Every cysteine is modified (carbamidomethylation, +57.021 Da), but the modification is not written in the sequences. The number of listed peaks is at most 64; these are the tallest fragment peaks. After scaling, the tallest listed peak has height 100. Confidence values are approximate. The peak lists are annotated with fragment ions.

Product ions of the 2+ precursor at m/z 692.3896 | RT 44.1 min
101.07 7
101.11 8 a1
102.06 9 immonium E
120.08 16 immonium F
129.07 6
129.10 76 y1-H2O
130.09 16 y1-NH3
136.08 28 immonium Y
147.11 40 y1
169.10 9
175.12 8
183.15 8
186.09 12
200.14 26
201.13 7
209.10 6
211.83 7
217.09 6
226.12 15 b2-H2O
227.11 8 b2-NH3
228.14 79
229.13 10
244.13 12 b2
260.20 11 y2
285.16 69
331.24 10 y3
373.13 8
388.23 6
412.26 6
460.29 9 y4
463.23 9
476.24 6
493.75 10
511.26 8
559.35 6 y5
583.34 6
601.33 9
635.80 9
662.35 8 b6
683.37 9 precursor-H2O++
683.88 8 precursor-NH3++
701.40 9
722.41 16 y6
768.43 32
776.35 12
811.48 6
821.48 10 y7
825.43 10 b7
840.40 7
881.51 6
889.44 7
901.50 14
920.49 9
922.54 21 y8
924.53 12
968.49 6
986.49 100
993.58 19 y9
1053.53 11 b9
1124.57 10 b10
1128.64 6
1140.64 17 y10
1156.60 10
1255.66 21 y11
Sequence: KDFATVYVEAIK
Est. probability: 99%
Chemical formula: C65H102N14O19
Error: +14.5 ppm
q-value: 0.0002
Precursor neutral mass: 1382.765 Da
Specificity: one end was not made by the enzyme
Residues the ladder does not order: none

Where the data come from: Derived from Homo sapiens. Peptides were generated by digestion with trypsin. Acquisition details: instrument Q Exactive, fragmentation HCD.